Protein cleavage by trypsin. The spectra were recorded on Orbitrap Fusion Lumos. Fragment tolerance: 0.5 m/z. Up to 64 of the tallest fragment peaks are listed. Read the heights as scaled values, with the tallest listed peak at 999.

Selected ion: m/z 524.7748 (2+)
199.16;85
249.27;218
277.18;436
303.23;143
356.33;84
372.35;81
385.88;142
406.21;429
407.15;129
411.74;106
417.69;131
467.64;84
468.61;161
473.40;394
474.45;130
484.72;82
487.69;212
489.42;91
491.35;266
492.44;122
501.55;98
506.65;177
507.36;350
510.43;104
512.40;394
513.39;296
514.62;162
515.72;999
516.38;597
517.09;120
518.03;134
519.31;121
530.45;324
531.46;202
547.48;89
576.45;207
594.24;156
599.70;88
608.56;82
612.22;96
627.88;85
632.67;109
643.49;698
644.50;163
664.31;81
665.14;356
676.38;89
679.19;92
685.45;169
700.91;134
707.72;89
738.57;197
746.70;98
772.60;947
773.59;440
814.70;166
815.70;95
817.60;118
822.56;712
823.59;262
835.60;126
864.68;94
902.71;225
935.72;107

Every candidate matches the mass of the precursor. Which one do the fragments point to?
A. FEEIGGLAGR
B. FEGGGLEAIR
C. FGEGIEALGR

Candidate A: FEEIGGLAGR. Matched b and y ions by option: 11 for A, 2 for B and 1 for C.

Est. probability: 99%
Peak assignments: y3+ +AGR 303.23, y5+ +GL 473.40, y6+ +G 530.45, y7+ +I 643.49, y8+ +E 772.60, b2+ +FE 277.18, b3+ +E 406.21, b4+ +I 519.31, b5+ +G 576.45, b8+ +GLA 817.60, a2+ 249.27, a4+ 491.35, precursor-H2O++ 515.72, b3+ isotope 407.15, y5+ isotope 474.45, y7+ isotope 644.50, y8+ isotope 773.59